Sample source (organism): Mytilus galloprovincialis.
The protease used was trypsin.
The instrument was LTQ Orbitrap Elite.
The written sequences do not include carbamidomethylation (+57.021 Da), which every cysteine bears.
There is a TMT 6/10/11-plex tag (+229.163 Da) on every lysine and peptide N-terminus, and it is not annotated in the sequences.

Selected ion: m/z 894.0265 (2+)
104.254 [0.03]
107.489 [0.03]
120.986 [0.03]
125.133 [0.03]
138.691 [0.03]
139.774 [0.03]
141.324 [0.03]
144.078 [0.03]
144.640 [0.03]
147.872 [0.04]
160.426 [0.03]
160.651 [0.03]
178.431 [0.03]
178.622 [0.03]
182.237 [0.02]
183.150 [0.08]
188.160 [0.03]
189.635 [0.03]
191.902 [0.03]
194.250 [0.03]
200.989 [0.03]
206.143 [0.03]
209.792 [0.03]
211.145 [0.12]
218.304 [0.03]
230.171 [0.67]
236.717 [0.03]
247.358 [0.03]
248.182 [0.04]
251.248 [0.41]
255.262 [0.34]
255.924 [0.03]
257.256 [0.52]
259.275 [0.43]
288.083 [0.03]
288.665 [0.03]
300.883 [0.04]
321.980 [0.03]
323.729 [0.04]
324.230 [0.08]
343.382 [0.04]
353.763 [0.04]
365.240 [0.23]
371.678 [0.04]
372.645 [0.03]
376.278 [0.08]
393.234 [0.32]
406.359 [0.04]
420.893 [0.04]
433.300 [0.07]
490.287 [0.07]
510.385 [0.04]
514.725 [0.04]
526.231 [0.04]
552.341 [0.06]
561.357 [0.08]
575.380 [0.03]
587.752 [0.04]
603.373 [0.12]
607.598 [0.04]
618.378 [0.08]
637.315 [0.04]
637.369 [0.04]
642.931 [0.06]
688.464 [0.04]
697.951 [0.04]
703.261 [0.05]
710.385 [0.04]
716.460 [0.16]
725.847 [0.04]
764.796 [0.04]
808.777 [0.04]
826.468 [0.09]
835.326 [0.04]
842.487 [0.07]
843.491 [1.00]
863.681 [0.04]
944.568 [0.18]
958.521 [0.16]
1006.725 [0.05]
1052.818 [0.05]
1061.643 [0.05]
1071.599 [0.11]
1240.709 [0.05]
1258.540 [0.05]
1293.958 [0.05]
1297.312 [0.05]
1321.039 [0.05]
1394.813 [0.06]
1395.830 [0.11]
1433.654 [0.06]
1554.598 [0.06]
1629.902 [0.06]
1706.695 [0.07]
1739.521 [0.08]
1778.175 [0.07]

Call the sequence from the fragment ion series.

Precursor neutral mass is 1786.038 Da (m/z 894.0265, charge state 2+).

The y ladder begins at 19.018 (water plus a proton) and is read from the C-terminus:
y1 376.278: +357.260 = K(+229.16)
y2 433.300: +57.022 = G
y3 561.357: +128.057 = Q
y4 618.378: +57.021 = G
y6 843.491: +225.113 = maybe P + Q; order not shown
y7 958.521: +115.030 = D
y8 1071.599: +113.078 = L/I
y 1394.813: +323.214 = a stretch that the mass alone does not identify
Gap between the last y ion and the whole peptide (MH+): 392.23 = Y with the terminal +229.16

For the b series, read from the N-terminus and start from a proton (1.007):
b1 393.234: +392.227 = Y with the terminal +229.16
b2 490.287: +97.053 = P
b3 603.373: +113.086 = L/I
b4 716.460: +113.087 = L/I
b6 944.568: +228.108 = maybe D + L/I, or E + V, or M + P; order not shown

From these steps alone: YPLLLD(225.113 Da)GQGK. Leu and Ile weigh the same, so both are written L.

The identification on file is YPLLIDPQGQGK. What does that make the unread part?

225.113 Da is PQ, whose residues add up to 225.111.
The whole peptide comes to 1786.039 Da, against 1786.038 measured.

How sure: 0.99
Peak identities: 376.28: y1; 433.30: y2; 561.36: y3; 618.38: y4; 843.49: y6; 958.52: y7; 1071.60: y8; 1394.81: y11; 393.23: b1; 490.29: b2; 603.37: b3; 716.46: b4; 944.57: b6; 826.47: y6-NH3; 365.24: a1; 575.38: a3; 688.46: a4; 324.23: PLL internal; 552.34: PLLID internal; 230.17: whole tag